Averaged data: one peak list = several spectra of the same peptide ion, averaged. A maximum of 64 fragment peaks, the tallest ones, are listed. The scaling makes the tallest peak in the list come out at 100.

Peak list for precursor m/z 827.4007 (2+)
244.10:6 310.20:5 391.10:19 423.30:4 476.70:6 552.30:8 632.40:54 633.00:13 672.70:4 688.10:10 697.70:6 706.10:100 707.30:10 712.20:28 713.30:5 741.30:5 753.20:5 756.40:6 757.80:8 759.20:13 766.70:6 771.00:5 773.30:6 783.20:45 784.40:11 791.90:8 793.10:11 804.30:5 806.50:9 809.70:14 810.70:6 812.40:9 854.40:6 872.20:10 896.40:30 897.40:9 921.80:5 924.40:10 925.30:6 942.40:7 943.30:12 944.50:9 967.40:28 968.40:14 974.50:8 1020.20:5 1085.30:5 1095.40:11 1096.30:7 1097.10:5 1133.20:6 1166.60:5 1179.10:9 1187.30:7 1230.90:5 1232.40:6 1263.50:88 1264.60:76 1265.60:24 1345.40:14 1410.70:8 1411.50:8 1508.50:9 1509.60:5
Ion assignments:
706.10: y12++
1263.50: y11
1264.60: y11 isotope
632.40: y11++
783.20: y6
896.40: y7
967.40: y8
712.20: y5
391.10: b3
968.40: y8 isotope
1095.40: y9
924.40: b9-H2O
897.40: y7 isotope
552.30: y4
1411.50: y12 isotope
1410.70: y12
942.40: b9
1096.30: y9 isotope
854.40: b8-NH3
244.10: b2
310.20: y2
741.30: b7-NH3
1085.30: b10-NH3
1166.60: y10
713.30: y5 isotope
423.30: y3
Proposed peptide: DQFPAQALAC(+57.02)ELYK, 0.99
Modifications: carbamidomethylation on C10
Elemental formula: C74H112N18O23S
Share of listed intensity explained: 65%
Protein match: Tryptophanase (tnaA, P0A853)
Protein positions: 374-387
Stretches of unproven order: D1-Q2, Y13-K14

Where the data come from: Sampled organism(s): Escherichia coli. How were the ions fragmented? By CID. Low-resolution MS/MS; allow 0.5 m/z on fragment masses.